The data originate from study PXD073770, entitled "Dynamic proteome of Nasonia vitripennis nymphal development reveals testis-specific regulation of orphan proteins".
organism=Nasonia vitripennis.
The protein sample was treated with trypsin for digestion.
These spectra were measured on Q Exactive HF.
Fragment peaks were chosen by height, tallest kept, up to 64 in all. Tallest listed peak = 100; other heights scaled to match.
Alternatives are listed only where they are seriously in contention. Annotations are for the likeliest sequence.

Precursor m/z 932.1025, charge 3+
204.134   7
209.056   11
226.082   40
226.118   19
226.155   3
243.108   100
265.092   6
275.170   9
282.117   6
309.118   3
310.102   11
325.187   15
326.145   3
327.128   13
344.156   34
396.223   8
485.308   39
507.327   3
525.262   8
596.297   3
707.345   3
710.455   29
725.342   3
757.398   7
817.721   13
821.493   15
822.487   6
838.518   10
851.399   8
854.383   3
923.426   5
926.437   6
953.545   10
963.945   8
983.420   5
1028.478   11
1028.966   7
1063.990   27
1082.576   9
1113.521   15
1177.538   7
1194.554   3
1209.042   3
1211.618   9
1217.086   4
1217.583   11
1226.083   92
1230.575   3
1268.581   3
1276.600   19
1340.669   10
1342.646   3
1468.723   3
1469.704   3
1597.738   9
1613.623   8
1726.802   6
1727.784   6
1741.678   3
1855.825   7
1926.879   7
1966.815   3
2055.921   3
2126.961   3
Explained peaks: 243.108 (b2+) | 1226.083 (y22++) | 226.082 (b2-NH3+) | 485.308 (y5+) | 344.156 (b3+) | 710.455 (y7+) | 1063.990 (y19++) | 226.118 (internal PQ) | 1276.600 (y23++) | 1113.521 (y20++) | 325.187 (internal PQV) | 821.493 (y8-NH3+) | 817.721 (y22+++) | 327.128 (b3-NH3+) | 1217.583 (y22-NH3++) | 1028.478 (y18++) | 838.518 (y8+) | 1340.669 (y12+) | 953.545 (y9+) | 1211.618 (y11+) | 1082.576 (y10+) | 275.170 (y3+) | 963.945 (y17++) | 525.262 (internal PQVAE) | 851.399 (b8-NH3+) | 396.223 (internal PQVA) | 1855.825 (y16+) | 204.134 (y2+) | 1926.879 (y17+) | 1177.538 (y21++) | 926.437 (precursor-NH3+++) | 1726.802 (y15+) | 1217.086 (y22-H2O++) | 1468.723 (y13+) | 226.155 (internal PK) | 2126.961 (y19+) | 326.145 (b3-H2O+) | 2055.921 (y18+) | 507.327 (internal PKPLA)
Call: NQTPQVAEAEEEQEEEDQPKPLAGK
P(correct): 99%
Mods: none | Formula: C116H184N32O48 | Share of listed intensity explained: 84% | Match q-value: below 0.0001 | Measured neutral mass: 2793.286 Da | Residues whose order the peaks leave open: N1-Q2, P19-K20, P21-L22, G24-K25